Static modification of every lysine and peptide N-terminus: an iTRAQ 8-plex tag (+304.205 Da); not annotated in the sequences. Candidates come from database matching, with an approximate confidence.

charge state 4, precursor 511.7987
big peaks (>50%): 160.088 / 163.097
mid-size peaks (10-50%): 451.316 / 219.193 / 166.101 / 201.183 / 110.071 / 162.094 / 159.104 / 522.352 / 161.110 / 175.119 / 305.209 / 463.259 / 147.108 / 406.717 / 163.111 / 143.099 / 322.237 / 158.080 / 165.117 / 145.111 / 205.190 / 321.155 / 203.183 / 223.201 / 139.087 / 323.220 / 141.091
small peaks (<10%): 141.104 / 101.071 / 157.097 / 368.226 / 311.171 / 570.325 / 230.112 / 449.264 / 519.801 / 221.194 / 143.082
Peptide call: GAHQNIIPASTGAAK, probability 0.90
Mods: only the fixed ones
Chemical formula: C75[13C]14H150N26[15N]2O26
Precursor mass error: -1.4 ppm
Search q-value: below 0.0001
Fragment matches: y1 = 451.316, immonium H = 110.071, y2 = 522.352, cleaved tag = 305.209, b6++ = 463.259, b5++ = 406.717, immonium Q = 101.071, b3 = 570.325, b7++ = 519.801

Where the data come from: Species sampled: Acanthochromis polyacanthus. Conditions of this sample: material: whole brain; time: juvenile, 5 weeks old; extract: protein, tryptic peptides, SCX fractionated; mixed channels: control and elevated CO2 (short-term, long-term, inter-generational) for sensitive and tolerant parental phenotypes. The sample was digested using trypsin. The measurements were made on Q Exactive HF.